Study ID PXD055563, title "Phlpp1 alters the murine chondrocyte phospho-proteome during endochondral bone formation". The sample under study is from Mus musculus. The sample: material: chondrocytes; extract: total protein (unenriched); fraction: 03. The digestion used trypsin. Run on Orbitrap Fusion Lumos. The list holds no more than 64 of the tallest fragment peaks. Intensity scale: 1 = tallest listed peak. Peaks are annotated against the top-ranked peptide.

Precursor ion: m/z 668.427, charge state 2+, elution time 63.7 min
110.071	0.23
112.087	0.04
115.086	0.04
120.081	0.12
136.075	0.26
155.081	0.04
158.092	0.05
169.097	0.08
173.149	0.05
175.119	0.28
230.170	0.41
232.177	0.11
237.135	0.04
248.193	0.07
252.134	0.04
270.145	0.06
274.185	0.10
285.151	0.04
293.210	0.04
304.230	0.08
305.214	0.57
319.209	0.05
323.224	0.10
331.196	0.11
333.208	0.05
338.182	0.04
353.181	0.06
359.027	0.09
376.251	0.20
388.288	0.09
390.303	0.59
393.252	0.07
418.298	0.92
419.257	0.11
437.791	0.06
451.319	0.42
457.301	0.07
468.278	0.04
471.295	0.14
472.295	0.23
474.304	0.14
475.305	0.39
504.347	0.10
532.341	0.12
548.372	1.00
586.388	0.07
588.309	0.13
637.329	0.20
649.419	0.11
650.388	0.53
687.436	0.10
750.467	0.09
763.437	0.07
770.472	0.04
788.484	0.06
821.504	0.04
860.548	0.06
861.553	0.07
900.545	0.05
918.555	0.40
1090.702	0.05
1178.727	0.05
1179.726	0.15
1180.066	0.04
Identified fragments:
- 252.134: internal PAT-H2O
- 270.145: internal PAT
- 305.214: cleaved tag
- 390.303: a1
- 418.298: b1
- 451.319: y1
- 548.372: y2
- 586.388: b3
- 649.419: y3
- 687.436: b4
- 750.467: y4
- 770.472: b5-H2O
- 788.484: b5
- 821.504: y5
- 900.545: y6-H2O
- 918.555: y6
Proposed sequence: [TMTpro]-LPATTPK[TMTpro], probability 99%
Molecular formula: C49[13C]14H108N10[15N]4O16 | Share of listed intensity explained: 44% | Cleavages seen: 6 of 6 | Neutral mass: 1334.839 Da | Order not shown by the fragments: none